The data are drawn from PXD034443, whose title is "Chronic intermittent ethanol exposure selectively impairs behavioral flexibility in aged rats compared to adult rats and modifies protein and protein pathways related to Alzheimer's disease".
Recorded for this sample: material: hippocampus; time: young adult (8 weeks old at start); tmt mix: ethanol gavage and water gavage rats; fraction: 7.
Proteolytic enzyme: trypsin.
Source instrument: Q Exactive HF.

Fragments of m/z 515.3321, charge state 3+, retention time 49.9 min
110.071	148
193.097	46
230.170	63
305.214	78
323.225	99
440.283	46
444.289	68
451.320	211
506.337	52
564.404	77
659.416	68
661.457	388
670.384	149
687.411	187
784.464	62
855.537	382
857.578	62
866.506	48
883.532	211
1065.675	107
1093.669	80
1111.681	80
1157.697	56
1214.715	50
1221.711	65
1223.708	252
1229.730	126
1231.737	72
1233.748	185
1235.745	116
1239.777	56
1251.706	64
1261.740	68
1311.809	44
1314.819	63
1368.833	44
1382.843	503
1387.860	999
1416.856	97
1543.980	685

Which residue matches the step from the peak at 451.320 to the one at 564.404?
The gap is 113.084, which matches leucine or isoleucine (L/I), residue mass 113.084.

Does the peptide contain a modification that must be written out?
Yes, the following: a TMTpro tag on the N-terminus and a TMTpro tag on K8.

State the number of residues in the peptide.
A total of 8 residues.

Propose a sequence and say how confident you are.
(+304.21)-RPEPVPLK(+304.21) (99%)

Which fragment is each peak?
305.214 [intact tag], 451.320 [y1], 564.404 [y2], 659.416 [a3], 661.457 [y3], 670.384 [b3-NH3], 687.411 [b3], 784.464 [b4], 855.537 [a5], 857.578 [y5], 866.506 [b5-NH3], 883.532 [b5], 1065.675 [a7], 1093.669 [b7], 1543.980 [parent]

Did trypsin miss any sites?
It has none.

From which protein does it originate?
non-specific serine/threonine protein kinase (Lmtk3, F1LSB5), residues 1157 to 1164 (shared; other genes: 1).

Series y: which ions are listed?
y1, y2, y3 and y5.

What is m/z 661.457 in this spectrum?
The identity of the m/z 661.457 peak is y3: the last 3 residues (PLK), charge 1+.